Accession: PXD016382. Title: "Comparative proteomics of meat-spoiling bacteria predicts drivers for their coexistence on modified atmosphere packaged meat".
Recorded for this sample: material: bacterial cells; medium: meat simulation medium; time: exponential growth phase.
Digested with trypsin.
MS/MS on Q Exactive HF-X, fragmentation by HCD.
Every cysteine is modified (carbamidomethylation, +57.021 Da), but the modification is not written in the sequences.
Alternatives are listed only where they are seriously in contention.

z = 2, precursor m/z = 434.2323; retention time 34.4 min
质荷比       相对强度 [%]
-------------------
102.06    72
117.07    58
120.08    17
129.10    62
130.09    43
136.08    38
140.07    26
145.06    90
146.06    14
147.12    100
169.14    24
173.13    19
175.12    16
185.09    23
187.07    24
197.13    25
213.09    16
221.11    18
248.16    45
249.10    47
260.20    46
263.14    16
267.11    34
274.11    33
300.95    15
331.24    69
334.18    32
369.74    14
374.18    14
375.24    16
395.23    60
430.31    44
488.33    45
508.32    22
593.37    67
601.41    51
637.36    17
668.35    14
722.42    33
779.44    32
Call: ETEIFTK
Assignment confidence: 99%
PTMs: none
Chemical formula: C39H62N8O14
Calculated monoisotopic mass: 866.4385 Da
Precursor mass error: +13.2 ppm
Bonds covered: 5 of 6
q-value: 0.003
Taxon: Brochothrix thermosphacta
Residues whose order the peaks leave open: E1-T2
Ions assigned: 102.06 (a1), 120.08 (imm F), 129.10 (y1-H2O), 130.09 (y1-NH3), 147.12 (y1), 213.09 (b2-H2O), 248.16 (y2), 395.23 (y3), 508.32 (y4), 637.36 (y5)